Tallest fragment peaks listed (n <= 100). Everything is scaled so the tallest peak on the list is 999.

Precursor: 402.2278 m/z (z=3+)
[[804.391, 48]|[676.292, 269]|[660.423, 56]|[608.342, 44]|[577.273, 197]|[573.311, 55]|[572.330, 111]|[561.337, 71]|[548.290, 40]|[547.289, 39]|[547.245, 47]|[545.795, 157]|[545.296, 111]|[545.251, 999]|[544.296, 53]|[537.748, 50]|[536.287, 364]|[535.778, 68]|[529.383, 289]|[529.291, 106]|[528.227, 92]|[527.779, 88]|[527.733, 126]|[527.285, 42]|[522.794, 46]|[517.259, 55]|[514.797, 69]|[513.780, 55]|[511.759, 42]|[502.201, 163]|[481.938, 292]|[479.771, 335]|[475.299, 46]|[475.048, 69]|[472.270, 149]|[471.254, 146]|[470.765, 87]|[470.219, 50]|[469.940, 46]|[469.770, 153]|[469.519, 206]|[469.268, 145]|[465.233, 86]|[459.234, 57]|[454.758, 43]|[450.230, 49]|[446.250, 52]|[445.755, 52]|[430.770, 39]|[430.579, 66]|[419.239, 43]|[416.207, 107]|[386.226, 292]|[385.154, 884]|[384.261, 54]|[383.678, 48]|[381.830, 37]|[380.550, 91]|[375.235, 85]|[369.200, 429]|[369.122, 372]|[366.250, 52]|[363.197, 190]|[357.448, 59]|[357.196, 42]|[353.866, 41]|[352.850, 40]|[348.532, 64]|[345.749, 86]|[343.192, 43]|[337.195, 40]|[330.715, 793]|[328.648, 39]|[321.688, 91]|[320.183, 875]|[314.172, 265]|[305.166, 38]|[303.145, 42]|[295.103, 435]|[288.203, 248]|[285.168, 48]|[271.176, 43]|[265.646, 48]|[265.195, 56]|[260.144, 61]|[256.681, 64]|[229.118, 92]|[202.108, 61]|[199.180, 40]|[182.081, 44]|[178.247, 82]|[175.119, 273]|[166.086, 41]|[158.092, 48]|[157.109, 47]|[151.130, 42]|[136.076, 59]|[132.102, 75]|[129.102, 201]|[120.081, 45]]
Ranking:
* RQMEMKILR, 0.99
Modified residues: none; Error: +2.9 ppm; Organism: Homo sapiens; Stretches of unproven order: R1-Q2
Peak assignments: 175.119 is y1, 288.203 is y2, 529.383 is y4, 265.195 is y4++, 660.423 is y5, 330.715 is y5++, 285.168 is b2, 416.207 is b3, 545.251 is b4, 676.292 is b5, 804.391 is b6, 459.234 is b7++, 157.109 is y1-H2O, 158.092 is y1-NH3, 271.176 is y2-NH3, 384.261 is y3-NH3, 256.681 is y4-NH3++, 528.227 is b4-NH3, 450.230 is b7-H2O++, 517.259 is a4

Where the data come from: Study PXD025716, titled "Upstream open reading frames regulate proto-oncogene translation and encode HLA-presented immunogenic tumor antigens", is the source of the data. This one is from Homo sapiens. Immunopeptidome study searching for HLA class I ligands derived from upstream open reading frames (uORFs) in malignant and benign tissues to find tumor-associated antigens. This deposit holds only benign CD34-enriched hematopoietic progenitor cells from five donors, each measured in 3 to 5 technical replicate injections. Sample details: material: CD34-enriched hematopoietic progenitor cells from mobilized blood; clinical group: benign (no hematological malignancy); extract: HLA class I peptides (W6/32 immunoaffinity); method: nano-LC-MS/MS, Orbitrap Fusion Lumos, CID, positive. Undigested sample; no protease applied. The spectra were recorded with CID fragmentation.